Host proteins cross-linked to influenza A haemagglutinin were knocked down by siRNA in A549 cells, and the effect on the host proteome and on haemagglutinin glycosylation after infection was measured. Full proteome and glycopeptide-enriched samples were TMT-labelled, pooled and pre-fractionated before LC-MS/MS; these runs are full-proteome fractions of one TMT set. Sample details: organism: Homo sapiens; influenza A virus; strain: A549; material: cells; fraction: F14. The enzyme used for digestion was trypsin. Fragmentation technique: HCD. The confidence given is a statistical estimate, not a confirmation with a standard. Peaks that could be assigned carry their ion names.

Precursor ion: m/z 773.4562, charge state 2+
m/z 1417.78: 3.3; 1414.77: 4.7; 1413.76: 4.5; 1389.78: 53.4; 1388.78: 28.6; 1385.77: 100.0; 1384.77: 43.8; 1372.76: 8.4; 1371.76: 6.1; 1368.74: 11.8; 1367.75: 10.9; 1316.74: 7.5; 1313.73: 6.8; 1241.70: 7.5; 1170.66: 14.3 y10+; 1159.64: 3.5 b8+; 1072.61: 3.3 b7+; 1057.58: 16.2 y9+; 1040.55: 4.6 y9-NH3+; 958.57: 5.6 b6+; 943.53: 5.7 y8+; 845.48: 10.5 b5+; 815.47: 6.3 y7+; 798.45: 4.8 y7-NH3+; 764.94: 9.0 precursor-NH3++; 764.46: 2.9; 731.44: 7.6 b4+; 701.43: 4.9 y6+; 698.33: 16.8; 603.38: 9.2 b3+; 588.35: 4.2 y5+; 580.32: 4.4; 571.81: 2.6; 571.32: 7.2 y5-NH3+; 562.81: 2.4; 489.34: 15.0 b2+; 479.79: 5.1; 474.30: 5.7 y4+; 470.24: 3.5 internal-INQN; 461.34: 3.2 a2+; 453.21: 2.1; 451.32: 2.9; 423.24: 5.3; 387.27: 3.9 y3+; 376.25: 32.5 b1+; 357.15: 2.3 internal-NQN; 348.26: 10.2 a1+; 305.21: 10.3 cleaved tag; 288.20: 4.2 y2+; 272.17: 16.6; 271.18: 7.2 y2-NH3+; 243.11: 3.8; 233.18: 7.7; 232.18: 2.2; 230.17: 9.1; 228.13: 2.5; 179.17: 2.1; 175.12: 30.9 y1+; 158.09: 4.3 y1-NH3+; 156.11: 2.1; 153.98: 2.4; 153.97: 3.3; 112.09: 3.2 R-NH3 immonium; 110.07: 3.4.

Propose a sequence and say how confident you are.
[TMTpro]-AINQNLNSVLR, 99%